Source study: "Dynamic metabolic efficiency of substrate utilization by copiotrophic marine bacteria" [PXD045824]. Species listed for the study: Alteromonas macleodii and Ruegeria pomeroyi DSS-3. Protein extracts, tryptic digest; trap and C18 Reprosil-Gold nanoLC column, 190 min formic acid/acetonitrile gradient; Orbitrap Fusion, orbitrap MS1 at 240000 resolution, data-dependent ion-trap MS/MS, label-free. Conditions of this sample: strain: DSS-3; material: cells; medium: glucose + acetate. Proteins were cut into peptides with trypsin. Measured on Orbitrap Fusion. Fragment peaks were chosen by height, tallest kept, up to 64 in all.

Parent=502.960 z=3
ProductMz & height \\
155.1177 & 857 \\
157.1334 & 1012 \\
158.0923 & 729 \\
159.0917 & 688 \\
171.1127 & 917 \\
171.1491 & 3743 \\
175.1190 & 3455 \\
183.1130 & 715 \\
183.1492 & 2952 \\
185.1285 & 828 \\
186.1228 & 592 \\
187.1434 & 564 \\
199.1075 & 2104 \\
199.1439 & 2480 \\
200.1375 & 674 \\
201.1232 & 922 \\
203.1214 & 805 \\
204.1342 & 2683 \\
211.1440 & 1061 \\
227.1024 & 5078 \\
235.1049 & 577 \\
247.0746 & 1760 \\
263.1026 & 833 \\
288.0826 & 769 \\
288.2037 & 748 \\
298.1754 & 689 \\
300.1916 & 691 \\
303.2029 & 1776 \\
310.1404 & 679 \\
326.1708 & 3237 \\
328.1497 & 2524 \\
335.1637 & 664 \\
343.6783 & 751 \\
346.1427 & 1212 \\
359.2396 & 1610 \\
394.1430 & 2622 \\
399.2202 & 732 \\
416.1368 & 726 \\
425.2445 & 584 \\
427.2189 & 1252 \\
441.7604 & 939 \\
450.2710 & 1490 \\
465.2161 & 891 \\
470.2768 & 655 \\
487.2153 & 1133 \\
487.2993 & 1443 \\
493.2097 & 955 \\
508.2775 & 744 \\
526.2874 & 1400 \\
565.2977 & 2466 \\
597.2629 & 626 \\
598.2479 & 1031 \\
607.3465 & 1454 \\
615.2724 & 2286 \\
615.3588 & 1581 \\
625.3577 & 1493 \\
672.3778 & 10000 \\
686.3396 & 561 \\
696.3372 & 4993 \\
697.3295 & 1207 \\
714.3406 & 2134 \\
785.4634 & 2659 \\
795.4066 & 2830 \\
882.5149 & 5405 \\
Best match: VVTPEVPLGGAQAIR
Certainty: 99%
Share of listed intensity explained: 46%
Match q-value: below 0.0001
Source protein: Gamma-glutamyltranspeptidase, putative (SPO3411, Q5LN01)
Observed mass: 1505.858 Da
Stretches of unproven order: P4-E5, G10-A11
Labelled peaks:
158.0923  y1-NH3
171.1491  a2
175.1190  y1
199.1439  b2
288.2037  y2
298.1754  int VTP
300.1916  b3
310.1404  int TPE-H2O
326.1708  int PEV
328.1497  int TPE
359.2396  y3
427.2189  int VTPE
441.7604  y9++
470.2768  y4-NH3
487.2993  y4
508.2775  b5-H2O
526.2874  b5
607.3465  b6-H2O
615.3588  y6
625.3577  b6
672.3778  y7
785.4634  y8
882.5149  y9
Likely co-fragmented peptide: AKDGDQVVMDFVGK, 3+, precursor 503.59. Ions: b2 200.1375, y2 204.1342, y3 303.2029, y4 450.2710, b5 487.2153, y5 565.2977, b6 615.2724, y6 696.3372, b7 714.3406, y7 795.4066